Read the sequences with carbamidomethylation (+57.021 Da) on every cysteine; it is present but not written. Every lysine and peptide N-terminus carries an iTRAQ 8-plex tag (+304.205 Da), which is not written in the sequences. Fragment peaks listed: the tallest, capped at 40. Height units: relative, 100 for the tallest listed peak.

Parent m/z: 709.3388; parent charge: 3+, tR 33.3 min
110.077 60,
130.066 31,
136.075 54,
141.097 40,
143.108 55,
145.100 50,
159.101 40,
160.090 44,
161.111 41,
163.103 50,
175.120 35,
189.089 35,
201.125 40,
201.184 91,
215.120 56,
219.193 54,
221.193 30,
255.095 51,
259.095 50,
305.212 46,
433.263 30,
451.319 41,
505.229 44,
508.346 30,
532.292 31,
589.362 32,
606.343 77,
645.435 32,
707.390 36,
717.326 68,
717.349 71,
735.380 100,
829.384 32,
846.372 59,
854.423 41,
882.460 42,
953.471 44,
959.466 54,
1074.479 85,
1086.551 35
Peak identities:
mz,ion
175.120,y1+ +R
717.349,y5+
846.372,y6+ +E
959.466,y7+ +L
1074.479,y8+ +D
606.343,b3+ +SVD
735.380,b4+ +E
882.460,b5+ +F
953.471,b6+ +A
707.390,a4+
136.075,imm(Y)
305.212,whole tag
Match: SVDEFAVDLEHNQYR - confident
PTMs: only the fixed ones; Residues the ladder does not order: S1-D3, H11-Y14

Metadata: organism=Arachis hypogaea. Sample conditions: run type: fraction series; material: shell; extract: high-pH reversed-phase peptide fraction; itraq channels: mixed treatment conditions. Protease: trypsin. Measured on TripleTOF 5600.